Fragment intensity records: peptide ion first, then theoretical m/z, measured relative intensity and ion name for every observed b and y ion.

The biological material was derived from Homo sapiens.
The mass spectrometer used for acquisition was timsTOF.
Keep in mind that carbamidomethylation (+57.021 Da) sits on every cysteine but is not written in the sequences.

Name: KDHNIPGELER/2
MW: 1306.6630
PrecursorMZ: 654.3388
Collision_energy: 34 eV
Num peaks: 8
381.188 77 b3
417.246 86 y3
608.315 82 b5
700.362 54 y6
813.446 100 y7
927.489 47 y8
1064.548 25 y9
1133.559 53 b10

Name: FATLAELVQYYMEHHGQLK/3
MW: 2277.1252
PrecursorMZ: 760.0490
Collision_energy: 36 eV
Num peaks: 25
219.113 31 b2
320.160 87 b3
433.245 33 b4
445.277 32 y4
504.282 31 b5
582.336 13 y5
633.324 26 b6
653.306 35 y10++
717.335 100 y11++
719.395 29 y6
746.408 17 b7
766.869 33 y12++
823.411 69 y13++
848.437 23 y7
887.933 71 y14++
923.451 65 y15++
973.535 30 b9
979.478 49 y8
979.993 28 y16++
1009.975 26 b17++
1030.517 23 y17++
1066.036 38 y18++
1066.517 53 b18++
1142.541 22 y9
1305.604 30 y10

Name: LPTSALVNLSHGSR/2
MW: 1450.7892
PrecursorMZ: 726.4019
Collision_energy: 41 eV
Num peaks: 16
319.172 35 y3
399.224 50 b4
456.231 33 y4
470.261 72 b5
543.263 47 y5
583.345 17 b6
656.347 47 y6
682.413 63 b7
770.390 17 y7
869.459 61 y8
909.540 31 b9
982.543 100 y9
1053.580 28 y10
1140.612 59 y11
1241.660 35 y12
1338.712 29 y13